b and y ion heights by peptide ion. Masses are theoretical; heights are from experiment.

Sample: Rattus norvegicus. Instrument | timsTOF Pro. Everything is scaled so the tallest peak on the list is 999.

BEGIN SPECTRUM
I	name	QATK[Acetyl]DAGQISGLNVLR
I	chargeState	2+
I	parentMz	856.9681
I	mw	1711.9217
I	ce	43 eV
mz|I|Ion
288.203|528|y2
301.151|371|b3
387.271|90|y3
471.256|500|b4
501.314|704|y4
586.283|309|b5
614.398|195|y5
657.320|295|b6
671.420|442|y6
714.342|128|b7
758.452|999|y7
842.400|380|b8
871.536|585|y8
955.484|195|b9
999.595|157|y9
1042.516|276|b10
1056.616|519|y10
1127.653|243|y11
1242.680|209|y12
1412.786|347|y13
1513.833|105|y14
END SPECTRUM

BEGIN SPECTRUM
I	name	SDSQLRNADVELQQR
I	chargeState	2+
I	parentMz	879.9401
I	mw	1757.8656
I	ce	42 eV
mz|I|Ion
290.098|372|b3
303.178|999|y2
418.157|668|b4
431.236|349|y3
531.241|633|b5
544.320|412|y4
673.363|970|y5
687.342|465|b6
772.431|325|y6
801.385|395|b7
872.422|349|b8
887.458|540|y7
958.495|529|y8
987.449|412|b9
1072.538|831|y9
1086.517|343|b10
1215.560|354|b11
1228.639|267|y10
1328.644|401|b12
1341.723|349|y11
END SPECTRUM

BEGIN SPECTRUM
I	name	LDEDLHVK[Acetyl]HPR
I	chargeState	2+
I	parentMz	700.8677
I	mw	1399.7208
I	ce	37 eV
mz|I|Ion
272.172|673|y2
358.161|579|b3
409.231|400|y3
473.188|820|b4
579.336|862|y4
586.272|442|b5
678.405|768|y5
723.331|999|b6
815.464|988|y6
822.399|473|b7
928.548|263|y7
992.505|210|b8
1043.574|410|y8
1129.564|326|b9
1172.617|337|y9
END SPECTRUM

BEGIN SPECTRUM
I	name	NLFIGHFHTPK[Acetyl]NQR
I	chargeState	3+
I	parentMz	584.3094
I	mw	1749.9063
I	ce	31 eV
mz|I|Ion
375.203|587|b3
535.281|865|y8++
587.326|247|y4
603.810|886|y9++
632.321|999|y10++
684.379|216|y5
688.863|937|y11++
762.397|639|y12++
785.426|731|y6
818.939|340|y13++
829.436|227|b7
922.485|587|y7
END SPECTRUM

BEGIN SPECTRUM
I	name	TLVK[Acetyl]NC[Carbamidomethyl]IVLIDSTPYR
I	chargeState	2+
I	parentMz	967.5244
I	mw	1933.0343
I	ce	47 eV
mz|I|Ion
215.139|440|b2
314.207|350|b3
338.182|346|y2
435.235|544|y3
484.313|923|b4
536.283|374|y4
598.356|223|b5
623.315|436|y5
738.342|999|y6
758.387|450|b6
851.426|369|y7
871.471|402|b7
964.510|341|y8
970.539|308|b8
1063.578|365|y9
1083.623|213|b9
1176.662|52|y10
1196.707|104|b10
1336.693|294|y11
1450.736|199|y12
1499.814|204|b13
1620.841|213|y13
END SPECTRUM

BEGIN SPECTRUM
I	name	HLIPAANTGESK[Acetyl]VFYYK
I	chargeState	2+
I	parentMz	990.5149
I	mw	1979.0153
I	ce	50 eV
mz|I|Ion
251.150|280|b2
310.176|160|y2
364.234|999|b3
461.287|86|b4
473.239|148|y3
532.324|212|b5
603.361|91|b6
620.308|262|y4
717.404|76|b7
719.376|17|y5
818.452|104|b8
889.482|105|y6
976.514|71|y7
1004.516|40|b10
1091.548|36|b11
1105.556|48|y8
1162.578|107|y9
1261.654|57|b12
1263.626|60|y10
1360.722|121|b13
1377.668|45|y11
1616.796|97|y14
END SPECTRUM

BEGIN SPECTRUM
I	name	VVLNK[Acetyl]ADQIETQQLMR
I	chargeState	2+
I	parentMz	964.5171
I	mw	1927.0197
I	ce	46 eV
mz|I|Ion
306.159|238|y2
312.228|290|b3
419.243|337|y3
426.271|685|b4
547.302|651|y4
596.377|813|b5
667.414|929|b6
675.361|430|y5
776.408|540|y6
782.441|273|b7
905.451|999|y7
910.499|383|b8
1018.535|395|y8
1023.583|261|b9
1146.594|476|y9
1152.626|168|b10
1253.674|64|b11
1261.620|128|y10
1332.658|308|y11
1381.732|331|b12
1502.763|279|y12
1509.791|128|b13
1616.806|105|y13
END SPECTRUM

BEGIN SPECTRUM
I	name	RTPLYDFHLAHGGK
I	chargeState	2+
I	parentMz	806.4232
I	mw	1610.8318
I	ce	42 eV
mz|I|Ion
261.156|999|y3
398.215|702|y4
469.252|834|y5
719.395|889|y7
746.383|450|b6
866.463|285|y8
981.490|461|y9
1030.510|571|b8
1143.595|220|b9
1214.632|494|b10
1351.691|560|b11
END SPECTRUM

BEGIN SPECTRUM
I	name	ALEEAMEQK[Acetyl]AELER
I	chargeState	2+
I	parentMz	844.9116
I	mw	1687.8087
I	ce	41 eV
mz|I|Ion
304.162|483|y2
314.171|940|b3
417.246|745|y3
443.214|940|b4
514.251|457|b5
546.288|550|y4
617.325|466|y5
645.291|457|b6
774.334|390|b7
787.431|457|y6
902.392|93|b8
915.489|999|y7
1044.532|195|y8
1072.498|288|b9
1175.573|364|y9
1246.610|288|y10
1375.652|313|y11
1514.704|93|b13
END SPECTRUM

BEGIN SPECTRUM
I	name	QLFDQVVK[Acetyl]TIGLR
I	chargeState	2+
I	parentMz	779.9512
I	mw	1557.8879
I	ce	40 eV
mz|I|Ion
242.150|311|b2
288.203|227|y2
345.224|428|y3
389.218|546|b3
458.309|378|y4
504.245|407|b4
559.356|537|y5
632.304|164|b5
729.462|613|y6
731.372|214|b6
828.530|999|y7
830.441|80|b7
927.599|487|y8
1000.546|147|b8
1055.657|151|y9
1170.684|176|y10
1317.753|109|y11
END SPECTRUM